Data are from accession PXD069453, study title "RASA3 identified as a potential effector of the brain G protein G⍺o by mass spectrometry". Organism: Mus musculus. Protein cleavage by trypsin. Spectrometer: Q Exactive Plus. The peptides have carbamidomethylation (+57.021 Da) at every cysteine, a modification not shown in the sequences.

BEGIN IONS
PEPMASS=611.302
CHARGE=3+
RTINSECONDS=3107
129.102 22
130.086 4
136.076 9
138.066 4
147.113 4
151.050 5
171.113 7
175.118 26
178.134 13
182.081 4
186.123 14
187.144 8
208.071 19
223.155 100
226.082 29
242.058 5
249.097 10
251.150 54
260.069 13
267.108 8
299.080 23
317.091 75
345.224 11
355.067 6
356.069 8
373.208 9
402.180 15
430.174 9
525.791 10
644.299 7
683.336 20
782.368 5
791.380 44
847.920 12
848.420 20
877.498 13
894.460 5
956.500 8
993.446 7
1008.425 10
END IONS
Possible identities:
1. HITDEADRKYEEVAR	99%
Mods: none
Formula: C77H122N24O28
Calculated monoisotopic mass: 1830.8860 Da
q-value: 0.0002
Protein: Tropomyosin alpha-4 chain (Tpm4, Q6IRU2)
Protein positions: 117-131
Protein's organism: Mus musculus
Observed mass: 1830.884 Da
Order not fixed by the main ion series: T3-D4, E5-D7, K9-E12, V13-A14
Annotated peaks: 136.076 -> Y immonium, 171.113 -> int. VA, 175.118 -> y1, 223.155 -> a2, 251.150 -> b2, 345.224 -> y3, 525.791 -> y8^2+, 683.336 -> y11^2+, 782.368 -> y13-H2O^2+, 791.380 -> y13^2+, 847.920 -> y14^2+, 848.420 -> y14^2+ isotope, 894.460 -> y7